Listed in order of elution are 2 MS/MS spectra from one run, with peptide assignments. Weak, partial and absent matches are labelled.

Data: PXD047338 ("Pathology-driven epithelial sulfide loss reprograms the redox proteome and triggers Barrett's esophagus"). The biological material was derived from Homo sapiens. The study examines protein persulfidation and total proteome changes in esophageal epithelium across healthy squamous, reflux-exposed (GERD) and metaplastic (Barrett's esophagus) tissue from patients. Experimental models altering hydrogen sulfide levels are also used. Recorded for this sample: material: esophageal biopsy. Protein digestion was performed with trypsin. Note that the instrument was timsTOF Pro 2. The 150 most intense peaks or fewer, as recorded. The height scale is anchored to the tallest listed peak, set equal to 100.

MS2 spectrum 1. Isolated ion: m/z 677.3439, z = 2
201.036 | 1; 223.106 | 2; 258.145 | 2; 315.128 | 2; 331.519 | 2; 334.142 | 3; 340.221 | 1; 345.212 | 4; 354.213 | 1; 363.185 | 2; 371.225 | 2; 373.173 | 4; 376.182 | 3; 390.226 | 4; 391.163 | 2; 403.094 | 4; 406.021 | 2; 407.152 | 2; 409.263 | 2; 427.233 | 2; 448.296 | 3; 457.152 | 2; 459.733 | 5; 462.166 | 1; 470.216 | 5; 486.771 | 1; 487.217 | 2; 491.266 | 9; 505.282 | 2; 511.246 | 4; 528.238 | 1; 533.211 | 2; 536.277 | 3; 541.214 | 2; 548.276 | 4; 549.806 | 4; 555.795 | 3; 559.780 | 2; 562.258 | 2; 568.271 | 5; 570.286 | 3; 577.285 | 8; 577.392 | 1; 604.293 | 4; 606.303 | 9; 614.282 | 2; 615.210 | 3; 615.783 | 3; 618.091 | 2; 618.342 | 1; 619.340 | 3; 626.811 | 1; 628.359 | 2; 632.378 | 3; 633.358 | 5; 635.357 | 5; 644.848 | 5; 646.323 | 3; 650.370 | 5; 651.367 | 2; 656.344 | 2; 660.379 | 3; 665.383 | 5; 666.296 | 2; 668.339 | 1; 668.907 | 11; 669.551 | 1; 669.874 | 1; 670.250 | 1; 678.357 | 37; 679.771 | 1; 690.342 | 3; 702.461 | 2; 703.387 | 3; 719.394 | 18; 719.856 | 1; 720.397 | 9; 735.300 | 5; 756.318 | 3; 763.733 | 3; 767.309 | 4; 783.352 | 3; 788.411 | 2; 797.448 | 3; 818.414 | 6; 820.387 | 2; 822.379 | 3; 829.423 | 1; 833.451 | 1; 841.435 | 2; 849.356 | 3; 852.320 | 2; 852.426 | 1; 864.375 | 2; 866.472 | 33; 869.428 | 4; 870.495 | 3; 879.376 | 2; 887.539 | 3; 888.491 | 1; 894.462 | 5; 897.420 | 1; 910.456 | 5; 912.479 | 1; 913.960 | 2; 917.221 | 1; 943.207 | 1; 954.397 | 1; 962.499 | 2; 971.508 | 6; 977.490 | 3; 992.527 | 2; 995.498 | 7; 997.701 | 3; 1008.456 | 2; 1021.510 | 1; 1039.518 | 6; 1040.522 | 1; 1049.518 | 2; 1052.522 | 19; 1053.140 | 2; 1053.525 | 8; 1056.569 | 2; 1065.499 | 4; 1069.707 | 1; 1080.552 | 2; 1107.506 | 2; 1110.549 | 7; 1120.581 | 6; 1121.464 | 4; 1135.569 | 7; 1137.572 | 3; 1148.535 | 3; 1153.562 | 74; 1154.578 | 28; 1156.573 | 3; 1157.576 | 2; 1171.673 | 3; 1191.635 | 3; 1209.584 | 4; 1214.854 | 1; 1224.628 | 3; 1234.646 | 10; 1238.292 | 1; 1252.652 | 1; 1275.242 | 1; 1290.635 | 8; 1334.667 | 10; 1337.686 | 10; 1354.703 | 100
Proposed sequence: TVTGEFIDKESK, confident
Identified fragments: 363.185 [y3+ +ESK] | 606.303 [y5+ +DK] | 719.394 [y6+ +I] | 866.472 [y7+ +F] | 995.498 [y8+ +E] | 1052.522 [y9+ +G] | 1153.562 [y10+ +T] | 577.285 [y10++] | 1252.652 [y11+ +V] | 626.811 [y11++] | 604.293 [b11++] | 977.490 [y8-H2O+] | 1135.569 [y10-H2O+] | 568.271 [y10-H2O++] | 1234.646 [y11-H2O+] | 470.216 [b5-H2O+] | 668.339 [prec-H2O++] | 258.145 [VTG internal] | 376.182 [FID internal] | 720.397 [y6+ M+1] | 1053.525 [y9+ M+1]

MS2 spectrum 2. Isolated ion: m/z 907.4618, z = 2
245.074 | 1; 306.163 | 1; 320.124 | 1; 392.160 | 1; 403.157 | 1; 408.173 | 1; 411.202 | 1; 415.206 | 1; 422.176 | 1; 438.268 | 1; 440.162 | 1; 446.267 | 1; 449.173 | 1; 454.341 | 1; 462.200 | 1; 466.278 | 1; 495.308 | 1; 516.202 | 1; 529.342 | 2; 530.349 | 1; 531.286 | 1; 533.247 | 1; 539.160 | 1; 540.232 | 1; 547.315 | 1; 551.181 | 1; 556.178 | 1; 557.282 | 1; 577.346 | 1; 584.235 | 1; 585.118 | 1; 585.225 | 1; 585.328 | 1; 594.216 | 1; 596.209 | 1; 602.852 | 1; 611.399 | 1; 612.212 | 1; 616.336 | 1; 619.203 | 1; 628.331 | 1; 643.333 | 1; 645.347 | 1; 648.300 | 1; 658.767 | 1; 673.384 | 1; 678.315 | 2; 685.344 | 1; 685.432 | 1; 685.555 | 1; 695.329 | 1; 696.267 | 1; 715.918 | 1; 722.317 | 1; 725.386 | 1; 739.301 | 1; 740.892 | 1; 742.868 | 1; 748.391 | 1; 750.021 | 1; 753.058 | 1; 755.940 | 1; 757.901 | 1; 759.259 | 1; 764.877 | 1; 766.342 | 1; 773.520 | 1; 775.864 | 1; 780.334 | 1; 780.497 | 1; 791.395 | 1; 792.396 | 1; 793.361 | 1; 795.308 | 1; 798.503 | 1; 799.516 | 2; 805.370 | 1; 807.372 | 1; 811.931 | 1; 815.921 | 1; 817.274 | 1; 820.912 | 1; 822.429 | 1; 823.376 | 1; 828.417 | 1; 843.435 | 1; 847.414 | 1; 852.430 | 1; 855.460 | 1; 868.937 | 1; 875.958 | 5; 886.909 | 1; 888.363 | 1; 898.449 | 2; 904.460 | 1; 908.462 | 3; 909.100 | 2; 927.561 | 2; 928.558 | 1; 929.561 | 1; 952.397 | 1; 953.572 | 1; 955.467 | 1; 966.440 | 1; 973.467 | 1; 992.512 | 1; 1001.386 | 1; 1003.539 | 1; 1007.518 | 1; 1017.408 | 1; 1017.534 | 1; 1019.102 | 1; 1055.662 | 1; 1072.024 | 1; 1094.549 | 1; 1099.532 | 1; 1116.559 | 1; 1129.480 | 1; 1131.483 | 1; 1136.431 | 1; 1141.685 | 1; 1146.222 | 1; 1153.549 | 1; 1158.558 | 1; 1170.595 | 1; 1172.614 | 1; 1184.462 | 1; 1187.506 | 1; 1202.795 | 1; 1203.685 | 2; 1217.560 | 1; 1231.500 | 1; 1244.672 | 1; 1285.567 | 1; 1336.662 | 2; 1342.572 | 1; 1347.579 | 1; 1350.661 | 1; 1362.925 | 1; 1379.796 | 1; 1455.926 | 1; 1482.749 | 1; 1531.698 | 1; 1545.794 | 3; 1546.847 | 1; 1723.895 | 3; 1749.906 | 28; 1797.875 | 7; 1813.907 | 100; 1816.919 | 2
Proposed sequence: GFDEYM[Oxidation]KELGVGIALR, tentative
Identified fragments: 529.342 [y5+] | 685.432 [y7+ +GV] | 927.561 [y9+ +EL] | 1055.662 [y10+ +K] | 320.124 [b3+ +GFD] | 449.173 [b4+ +E] | 759.259 [b6+ +YM[Oxidation]] | 1129.480 [b9+ +KEL] | 1285.567 [b11+ +GV] | 1342.572 [b12+ +G] | 611.399 [y6-NH3+] | 594.216 [b5-H2O+] | 898.449 [prec-H2O++] | 1813.907 [prec+] | 530.349 [y5+ M+1] | 928.558 [y9+ M+1] | 929.561 [y9+ M+2]